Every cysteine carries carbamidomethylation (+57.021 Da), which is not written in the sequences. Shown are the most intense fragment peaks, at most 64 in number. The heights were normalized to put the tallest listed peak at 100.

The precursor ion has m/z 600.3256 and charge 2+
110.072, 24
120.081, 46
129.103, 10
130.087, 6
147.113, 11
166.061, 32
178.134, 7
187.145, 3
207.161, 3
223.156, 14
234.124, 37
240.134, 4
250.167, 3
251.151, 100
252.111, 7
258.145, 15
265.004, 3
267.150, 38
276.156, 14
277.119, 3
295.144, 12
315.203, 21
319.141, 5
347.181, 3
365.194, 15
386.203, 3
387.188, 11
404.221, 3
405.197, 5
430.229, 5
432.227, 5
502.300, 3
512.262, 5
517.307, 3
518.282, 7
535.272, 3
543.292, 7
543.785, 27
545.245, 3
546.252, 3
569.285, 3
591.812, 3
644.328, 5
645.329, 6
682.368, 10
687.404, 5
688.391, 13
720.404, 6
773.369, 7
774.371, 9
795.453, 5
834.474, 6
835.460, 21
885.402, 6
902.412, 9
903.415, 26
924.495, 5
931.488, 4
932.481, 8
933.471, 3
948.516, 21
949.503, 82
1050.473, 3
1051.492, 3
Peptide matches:
* IHNFGLIQ[+0.9840]EK (99%)
PTMs: deamidation on Q8 | Elemental formula: C55H86N14O16 | Intensity explained: 61% | Protein: Very long-chain specific acyl-CoA dehydrogenase, mitochondrial (ACADVL, P49748) | Organism: Homo sapiens | Observed mass: 1198.637 Da
Annotation:
251.151: b2
949.503: y8
120.081: imm F
543.785: y9^2
110.072: imm H
835.460: y7
365.194: b3
258.145: y2-18
223.156: a2
276.156: y2
688.391: y6
147.113: y1
387.188: y3-18
129.103: y1-18
682.368: b6
932.481: y8-17
252.111: int(HN)
518.282: y4
130.087: y1-17
405.197: y3
432.227: int(NFGL)
319.141: int(NFG)
795.453: b7
924.495: b8
512.262: b4
931.488: y8-18
569.285: b5
347.181: b3-18
591.812: p-17^2
535.272: y9-17^2

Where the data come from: The biological source of the sample is Homo sapiens. The proteins had been digested by trypsin. The fragments were produced by HCD.